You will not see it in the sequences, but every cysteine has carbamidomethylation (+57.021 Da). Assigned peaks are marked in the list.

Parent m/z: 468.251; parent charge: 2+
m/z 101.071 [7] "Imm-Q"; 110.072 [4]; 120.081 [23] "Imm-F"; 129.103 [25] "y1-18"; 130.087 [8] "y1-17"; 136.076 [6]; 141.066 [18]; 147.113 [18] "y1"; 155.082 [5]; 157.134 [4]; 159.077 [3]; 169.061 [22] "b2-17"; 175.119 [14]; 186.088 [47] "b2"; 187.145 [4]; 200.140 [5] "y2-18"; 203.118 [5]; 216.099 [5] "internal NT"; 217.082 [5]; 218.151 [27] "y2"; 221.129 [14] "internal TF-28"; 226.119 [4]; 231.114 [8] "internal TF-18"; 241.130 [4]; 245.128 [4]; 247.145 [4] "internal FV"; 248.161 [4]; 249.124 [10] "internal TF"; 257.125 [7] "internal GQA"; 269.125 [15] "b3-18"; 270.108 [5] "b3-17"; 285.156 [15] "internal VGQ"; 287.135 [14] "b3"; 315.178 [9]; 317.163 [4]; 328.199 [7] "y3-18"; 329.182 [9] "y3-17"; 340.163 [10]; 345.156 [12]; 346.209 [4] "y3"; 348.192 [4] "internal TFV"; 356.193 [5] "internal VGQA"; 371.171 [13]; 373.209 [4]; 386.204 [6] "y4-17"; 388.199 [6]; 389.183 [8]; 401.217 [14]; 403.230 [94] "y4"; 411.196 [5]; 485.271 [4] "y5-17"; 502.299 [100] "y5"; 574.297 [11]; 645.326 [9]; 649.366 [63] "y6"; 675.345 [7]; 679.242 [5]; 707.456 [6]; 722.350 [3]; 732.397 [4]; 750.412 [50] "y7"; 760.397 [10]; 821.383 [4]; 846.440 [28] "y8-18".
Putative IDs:
1. ANTFVGQAK, 0.99
Modified residues: none; Calculated mass: 934.4872 Da; Matched intensity: 74%; Protein: Malate dehydrogenase (g.17591, A0A1B6F1E5); Position in protein: 181-189; Residues the ladder does not order: A1-N2

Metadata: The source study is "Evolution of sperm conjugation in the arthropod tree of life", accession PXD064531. Conditions of this sample: organism: Cuerna striata; material: spermatostyles (pooled from several males); extract: SDS-PAGE gel slice, in-gel tryptic digest; fraction: gel slice 3. Protease: trypsin. Acquisition was done on Orbitrap Fusion Lumos.